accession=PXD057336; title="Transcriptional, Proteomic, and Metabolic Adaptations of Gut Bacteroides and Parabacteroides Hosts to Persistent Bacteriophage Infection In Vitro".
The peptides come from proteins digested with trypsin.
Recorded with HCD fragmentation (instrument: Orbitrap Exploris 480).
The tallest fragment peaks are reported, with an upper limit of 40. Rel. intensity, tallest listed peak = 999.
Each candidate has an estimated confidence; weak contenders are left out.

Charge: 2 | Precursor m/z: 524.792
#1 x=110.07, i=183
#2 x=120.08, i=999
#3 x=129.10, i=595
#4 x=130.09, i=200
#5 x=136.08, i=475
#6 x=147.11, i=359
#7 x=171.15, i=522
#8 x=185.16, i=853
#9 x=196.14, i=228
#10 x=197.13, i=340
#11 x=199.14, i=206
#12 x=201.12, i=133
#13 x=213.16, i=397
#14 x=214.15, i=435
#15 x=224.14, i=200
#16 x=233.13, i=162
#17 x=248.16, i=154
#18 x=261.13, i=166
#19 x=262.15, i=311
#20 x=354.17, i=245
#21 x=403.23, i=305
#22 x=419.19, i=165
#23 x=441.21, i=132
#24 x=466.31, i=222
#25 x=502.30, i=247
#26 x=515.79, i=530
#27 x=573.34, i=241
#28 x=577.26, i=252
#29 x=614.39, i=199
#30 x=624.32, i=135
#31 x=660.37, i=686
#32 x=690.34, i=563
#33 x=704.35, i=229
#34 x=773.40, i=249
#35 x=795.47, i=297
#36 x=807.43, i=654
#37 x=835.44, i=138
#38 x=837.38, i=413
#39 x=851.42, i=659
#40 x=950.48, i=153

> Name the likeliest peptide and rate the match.
QLFSAVGQAK
Reliability: firm, 99%
Close rivals: none in contention

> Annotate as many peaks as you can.
y1 (147.11), y4 (403.23), y5 (502.30), y6 (573.34), y7 (660.37), y8 (807.43), y1-H2O (129.10), y1-NH3 (130.09), y2-NH3 (201.12), b2-H2O (224.14), a2 (214.15), prec-H2O++ (515.79), imm F (120.08)

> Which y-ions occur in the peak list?
y1, y4, y5, y6, y7 and y8.

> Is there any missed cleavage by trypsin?
Count: 0.